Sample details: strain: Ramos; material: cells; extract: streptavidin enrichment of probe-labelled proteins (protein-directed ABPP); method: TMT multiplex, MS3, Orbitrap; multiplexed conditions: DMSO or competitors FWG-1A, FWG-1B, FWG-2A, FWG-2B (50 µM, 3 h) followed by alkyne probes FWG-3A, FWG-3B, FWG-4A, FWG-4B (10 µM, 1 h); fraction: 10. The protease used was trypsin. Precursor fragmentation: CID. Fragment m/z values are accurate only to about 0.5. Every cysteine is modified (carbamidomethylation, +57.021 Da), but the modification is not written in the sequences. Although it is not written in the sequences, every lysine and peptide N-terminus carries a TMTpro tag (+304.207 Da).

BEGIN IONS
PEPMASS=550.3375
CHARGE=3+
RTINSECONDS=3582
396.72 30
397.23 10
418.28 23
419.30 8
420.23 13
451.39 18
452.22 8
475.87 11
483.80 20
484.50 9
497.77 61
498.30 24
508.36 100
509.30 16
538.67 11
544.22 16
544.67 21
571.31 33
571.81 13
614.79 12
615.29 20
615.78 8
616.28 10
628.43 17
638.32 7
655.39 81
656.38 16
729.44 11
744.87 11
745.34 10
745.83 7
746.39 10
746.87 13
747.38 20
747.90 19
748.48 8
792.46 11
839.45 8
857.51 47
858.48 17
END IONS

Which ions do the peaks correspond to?
451.39 is y1 +K; 508.36 is y2 +G; 655.39 is y3 +F; 792.46 is y4 +H; 396.72 is y4++; 418.28 is b1 +L; 628.43 is b3 +PI; 729.44 is b4 +T; 857.51 is b5 +Q; 497.77 is b6++ +H; 571.31 is b7++ +F; 638.32 is y3-NH3; 839.45 is b5-H2O; 419.30 is b1 isotope; 509.30 is y2 isotope; 656.38 is y3 isotope; 858.48 is b5 isotope

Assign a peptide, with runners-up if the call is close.
LPITQHFGK - high, 99%

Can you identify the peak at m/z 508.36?
m/z 508.36 = y2; the last 2 residues (GK), charge 1+.

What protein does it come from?
DENN domain-containing protein 1C (DENND1C, Q8IV53), residues 497 to 505.